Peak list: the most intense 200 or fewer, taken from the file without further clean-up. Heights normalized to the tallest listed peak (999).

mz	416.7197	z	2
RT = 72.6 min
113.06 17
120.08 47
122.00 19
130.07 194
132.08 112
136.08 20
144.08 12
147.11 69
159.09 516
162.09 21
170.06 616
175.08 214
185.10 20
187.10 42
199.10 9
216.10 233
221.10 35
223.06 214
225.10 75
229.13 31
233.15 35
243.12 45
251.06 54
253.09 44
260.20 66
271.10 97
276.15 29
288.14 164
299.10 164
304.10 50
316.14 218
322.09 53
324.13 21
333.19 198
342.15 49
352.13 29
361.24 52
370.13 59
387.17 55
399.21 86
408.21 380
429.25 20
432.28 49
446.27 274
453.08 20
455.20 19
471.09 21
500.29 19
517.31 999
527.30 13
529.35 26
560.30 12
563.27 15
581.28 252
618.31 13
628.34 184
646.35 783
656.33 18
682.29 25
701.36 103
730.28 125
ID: WEALGTR
How sure: confident, 98%
PTMs: none; Elemental formula: C37H57N11O11; Theoretical neutral mass: 831.4239 Da; Error: +1.1 ppm; Explained intensity: 46%; Bond coverage: 4 of 6; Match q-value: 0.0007; Protein's organism: Heligmosomoides polygyrus; Observed mass: 831.425 Da; Residues the ladder does not order: G5-R7
Matched peaks: 517.31 is y5 | 646.35 is y6 | 159.09 is W immonium | 408.21 is p-NH3++ | 446.27 is y4 | 333.19 is y3 | 628.34 is y6-H2O | 387.17 is b3 | 429.25 is y4-NH3

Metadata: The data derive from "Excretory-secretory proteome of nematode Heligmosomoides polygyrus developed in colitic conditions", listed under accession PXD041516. organism=Heligmosomoides polygyrus bakeri. Recorded for this sample: material: excretory-secretory products; time: L4 stage (6 days post infection). The digestion used trypsin. Instrument = LTQ Orbitrap Elite.